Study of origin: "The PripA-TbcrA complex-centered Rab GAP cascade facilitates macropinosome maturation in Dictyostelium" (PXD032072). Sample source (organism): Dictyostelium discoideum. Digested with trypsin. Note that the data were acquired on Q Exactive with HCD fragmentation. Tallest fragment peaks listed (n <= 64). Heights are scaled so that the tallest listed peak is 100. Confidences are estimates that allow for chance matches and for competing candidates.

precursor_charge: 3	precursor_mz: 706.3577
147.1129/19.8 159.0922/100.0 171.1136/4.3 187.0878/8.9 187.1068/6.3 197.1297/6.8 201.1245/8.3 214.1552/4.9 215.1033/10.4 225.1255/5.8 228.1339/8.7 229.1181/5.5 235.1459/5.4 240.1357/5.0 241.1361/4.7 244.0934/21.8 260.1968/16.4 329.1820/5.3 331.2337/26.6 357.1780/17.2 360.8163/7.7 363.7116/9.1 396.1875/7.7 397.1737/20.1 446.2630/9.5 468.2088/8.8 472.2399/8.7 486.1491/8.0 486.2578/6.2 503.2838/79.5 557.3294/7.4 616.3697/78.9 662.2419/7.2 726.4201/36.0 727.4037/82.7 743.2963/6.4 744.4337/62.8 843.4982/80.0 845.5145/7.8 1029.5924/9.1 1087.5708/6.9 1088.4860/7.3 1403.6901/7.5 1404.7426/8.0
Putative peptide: VDLSGIESDDGWVQLGDALK
Match confidence: 0.99
Precursor error: +8.9 ppm; Cleavages seen: 12 of 19; Organism: Dictyostelium discoideum; Order not shown by the fragments: V1-D2, L3-G5, I6-E7, S8-G11
Fragment annotation: 147.1129 [y1+]; 159.0922 [imm W]; 171.1136 [internal GI]; 187.1068 [a2+]; 201.1245 [internal LS]; 215.1033 [b2+]; 228.1339 [internal VQ]; 229.1181 [internal DL]; 244.0934 [internal GDA]; 260.1968 [y2+]; 331.2337 [y3+]; 357.1780 [internal LGDA]; 363.7116 [y7-H2O++]; 446.2630 [y4+]; 472.2399 [b5+]; 486.2578 [y5-NH3+]; 503.2838 [y5+]; 616.3697 [y6+]; 726.4201 [y7-H2O+]; 727.4037 [y7-NH3+]; 744.4337 [y7+]; 843.4982 [y8+]; 1029.5924 [y9+]; 1088.4860 [b11+]; 1403.6901 [y13+]